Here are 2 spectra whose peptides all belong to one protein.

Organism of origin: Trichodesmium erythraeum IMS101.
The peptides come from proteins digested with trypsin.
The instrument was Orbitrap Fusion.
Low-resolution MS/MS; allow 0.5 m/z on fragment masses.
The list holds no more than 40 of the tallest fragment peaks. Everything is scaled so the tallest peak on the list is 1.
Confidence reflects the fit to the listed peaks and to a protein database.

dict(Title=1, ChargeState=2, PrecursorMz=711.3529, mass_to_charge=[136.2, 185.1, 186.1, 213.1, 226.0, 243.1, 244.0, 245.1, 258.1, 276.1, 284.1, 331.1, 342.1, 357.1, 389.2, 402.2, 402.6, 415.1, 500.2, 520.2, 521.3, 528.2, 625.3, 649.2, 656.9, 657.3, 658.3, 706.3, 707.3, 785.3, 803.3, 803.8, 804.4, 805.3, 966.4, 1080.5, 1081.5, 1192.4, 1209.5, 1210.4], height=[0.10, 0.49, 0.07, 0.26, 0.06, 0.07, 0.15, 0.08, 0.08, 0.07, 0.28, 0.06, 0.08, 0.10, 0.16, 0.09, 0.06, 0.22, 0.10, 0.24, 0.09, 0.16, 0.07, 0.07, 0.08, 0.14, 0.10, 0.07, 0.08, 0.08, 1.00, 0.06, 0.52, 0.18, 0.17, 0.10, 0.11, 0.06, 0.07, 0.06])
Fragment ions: 136.2 (Y immonium), 185.1 (a2), 213.1 (b2), 258.1 (y2-H2O), 276.1 (y2), 342.1 (b3), 389.2 (y3), 402.2 (y7^2), 520.2 (y4), 521.3 (y4 13C), 649.2 (y5), 706.3 (y6), 785.3 (y7-H2O), 803.3 (y7), 966.4 (y8), 1080.5 (y9), 1192.4 (y10-NH3), 1209.5 (y10), 1210.4 (y10 13C)
Rank 1: VLENYPGEMLEK
Reliability: confident
Other possibilities: nothing close

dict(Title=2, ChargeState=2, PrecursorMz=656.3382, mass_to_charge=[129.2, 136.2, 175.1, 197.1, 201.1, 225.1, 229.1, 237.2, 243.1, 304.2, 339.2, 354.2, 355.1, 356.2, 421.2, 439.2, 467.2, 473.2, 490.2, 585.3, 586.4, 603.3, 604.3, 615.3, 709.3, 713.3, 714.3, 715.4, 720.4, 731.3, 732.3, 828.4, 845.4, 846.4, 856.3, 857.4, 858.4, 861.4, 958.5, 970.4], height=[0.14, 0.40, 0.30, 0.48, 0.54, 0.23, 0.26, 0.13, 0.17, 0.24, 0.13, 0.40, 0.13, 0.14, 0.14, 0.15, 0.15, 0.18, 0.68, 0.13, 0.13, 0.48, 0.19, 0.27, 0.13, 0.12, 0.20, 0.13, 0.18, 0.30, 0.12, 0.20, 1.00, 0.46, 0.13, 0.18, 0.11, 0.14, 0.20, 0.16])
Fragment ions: 175.1 (y1), 197.1 (a2), 225.1 (b2), 304.2 (y2), 354.2 (b3), 355.1 (b3 13C), 439.2 (a4), 467.2 (b4), 473.2 (y3-NH3), 490.2 (y3), 585.3 (y4-H2O), 603.3 (y4), 604.3 (y4 13C), 709.3 (b6), 713.3 (y5-H2O), 714.3 (y5-NH3), 731.3 (y5), 732.3 (y5 13C), 828.4 (y6-NH3), 845.4 (y6), 846.4 (y6 13C), 958.5 (y7)
Rank 1: (pyro)-QLEINQIWER
Reliability: confident
Other possibilities: nothing close

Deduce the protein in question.
SSU ribosomal protein S1P (Tery_2502, Q111W5).

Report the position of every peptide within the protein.
QLEINQIWER (106-115), VLENYPGEMLEK (270-281).

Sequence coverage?
The peptides include 22 of the 304 residues of the protein (7%).